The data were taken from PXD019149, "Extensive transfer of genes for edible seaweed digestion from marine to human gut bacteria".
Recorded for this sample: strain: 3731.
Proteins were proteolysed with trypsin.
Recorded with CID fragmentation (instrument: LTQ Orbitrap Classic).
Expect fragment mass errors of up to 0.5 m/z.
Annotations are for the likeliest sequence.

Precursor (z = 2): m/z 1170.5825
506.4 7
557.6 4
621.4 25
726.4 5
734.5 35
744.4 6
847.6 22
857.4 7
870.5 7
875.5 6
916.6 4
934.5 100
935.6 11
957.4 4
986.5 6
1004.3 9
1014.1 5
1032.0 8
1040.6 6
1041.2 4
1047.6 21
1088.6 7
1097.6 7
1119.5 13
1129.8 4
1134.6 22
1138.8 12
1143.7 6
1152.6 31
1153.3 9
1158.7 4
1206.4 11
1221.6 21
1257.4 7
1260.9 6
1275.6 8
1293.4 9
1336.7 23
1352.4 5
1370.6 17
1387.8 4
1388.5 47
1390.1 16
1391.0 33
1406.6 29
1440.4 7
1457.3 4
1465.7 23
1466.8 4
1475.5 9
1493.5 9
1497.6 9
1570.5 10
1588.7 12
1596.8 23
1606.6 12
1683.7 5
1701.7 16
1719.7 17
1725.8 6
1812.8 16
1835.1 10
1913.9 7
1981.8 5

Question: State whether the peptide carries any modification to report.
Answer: Reportable modification: yes; oxidation on M18.

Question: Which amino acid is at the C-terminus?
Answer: It is lysine (K).

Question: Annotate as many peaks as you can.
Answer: y4 (506.4), y5 +D (621.4), y6 +L (734.5), y7 +L (847.6), y8 +S (934.5), y9 +I (1047.6), y10 +S (1134.6), y11 +S (1221.6), y12 +D (1336.7), y13 +E (1465.7), y14 +M (1596.8), y15 +E (1725.8), y16 +S (1812.8), y17 +T (1913.9), y17^2+ (957.4), y18^2+ +L (1014.1), b7 (744.4), b8 +M (875.5), b9 +E (1004.3), b10 +D (1119.5), b11 +S (1206.4), b12 +S (1293.4), b13 +I (1406.6), b18 (1981.8), y8-H2O (916.6), y19-H2O^2+ (1040.6), b7-H2O (726.4), b8-H2O (857.4), b9-H2O (986.5), b12-H2O (1275.6), b13-H2O (1388.5), b14-H2O (1475.5), b15-H2O (1588.7), y8 iso1 (935.6), y13 iso1 (1466.8)

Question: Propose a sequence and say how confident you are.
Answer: IEALTSEMEDSSISLLDM(+15.99)VIK
Probability correct: 99%
Alternative assignments: none

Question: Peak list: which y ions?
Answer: y4, y5, y6, y7, y8, y9, y10, y11, y12, y13, y14, y15, y16, y17 and y18.

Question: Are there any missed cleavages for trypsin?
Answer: The peptide contains none.